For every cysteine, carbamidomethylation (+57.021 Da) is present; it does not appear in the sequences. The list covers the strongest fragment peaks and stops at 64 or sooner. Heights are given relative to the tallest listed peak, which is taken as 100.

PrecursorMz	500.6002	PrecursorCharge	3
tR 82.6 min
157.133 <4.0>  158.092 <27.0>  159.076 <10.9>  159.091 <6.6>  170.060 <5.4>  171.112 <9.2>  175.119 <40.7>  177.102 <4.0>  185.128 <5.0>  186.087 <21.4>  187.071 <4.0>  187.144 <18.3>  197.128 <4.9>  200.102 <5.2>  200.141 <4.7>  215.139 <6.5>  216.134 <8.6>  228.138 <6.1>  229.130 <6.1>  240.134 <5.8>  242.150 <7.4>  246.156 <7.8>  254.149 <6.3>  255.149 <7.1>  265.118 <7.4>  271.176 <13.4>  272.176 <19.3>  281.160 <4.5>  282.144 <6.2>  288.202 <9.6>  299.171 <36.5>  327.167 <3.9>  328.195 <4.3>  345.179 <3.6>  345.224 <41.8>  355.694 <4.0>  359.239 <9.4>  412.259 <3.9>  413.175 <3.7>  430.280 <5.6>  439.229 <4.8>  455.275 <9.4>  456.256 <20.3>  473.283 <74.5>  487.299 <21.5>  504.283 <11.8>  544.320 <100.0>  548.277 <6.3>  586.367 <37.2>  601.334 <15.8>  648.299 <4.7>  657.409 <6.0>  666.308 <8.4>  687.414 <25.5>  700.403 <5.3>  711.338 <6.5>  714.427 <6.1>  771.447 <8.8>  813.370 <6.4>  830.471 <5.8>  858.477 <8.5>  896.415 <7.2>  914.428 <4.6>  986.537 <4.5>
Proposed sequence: SKEYTGFTLQGLR
Confidence in the match: 99%
Modifications: none; Chemical formula: C67H106N18O21; Calculated monoisotopic mass: 1498.7780 Da; Mass error: +0.5 ppm; Backbone bonds with an ion: 9 of 12; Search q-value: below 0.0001; From protein: Bacterial extracellular solute-binding protein, family 7 (SPO3665, Q5LM98); Residues: 266-278; Taxon: Ruegeria pomeroyi; Measured neutral mass: 1498.779 Da
Peak assignments: 473.28 is y4, 345.22 is y3, 175.12 is y1, 586.37 is y5, 158.09 is y1-NH3, 687.41 is y6, 456.26 is y4-NH3, 187.14 is int TL-CO, 271.18 is y2-NH3, 159.08 is int TG, 288.20 is y2, 455.28 is y4-H2O, 171.11 is int GL, 216.13 is b2, 666.31 is b6, 242.15 is int LQ, 265.12 is int YT, 896.42 is b8-H2O, 215.14 is int TL, 813.37 is b7, 197.13 is int TL-H2O, 648.30 is b6-H2O, 914.43 is b8, 328.20 is y3-NH3, 327.17 is b3-H2O, 345.18 is b3
Probably mixed in: NALITGASGGIGGAIAR, charge 3, m/z 500.28; its peaks: 186.09 is b2, 246.16 is y2, 299.17 is b3, 359.24 is y3, 430.28 is y4, 487.30 is y5, 544.32 is y6, 714.43 is y8, 771.45 is y9, 858.48 is y10, 986.54 is y12

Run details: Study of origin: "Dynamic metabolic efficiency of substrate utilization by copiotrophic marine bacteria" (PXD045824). Species in the dataset: Alteromonas macleodii and Ruegeria pomeroyi DSS-3. The sample: strain: DSS-3; material: cells; medium: glucose + acetate. The protease here was trypsin. These spectra were measured on Orbitrap Fusion.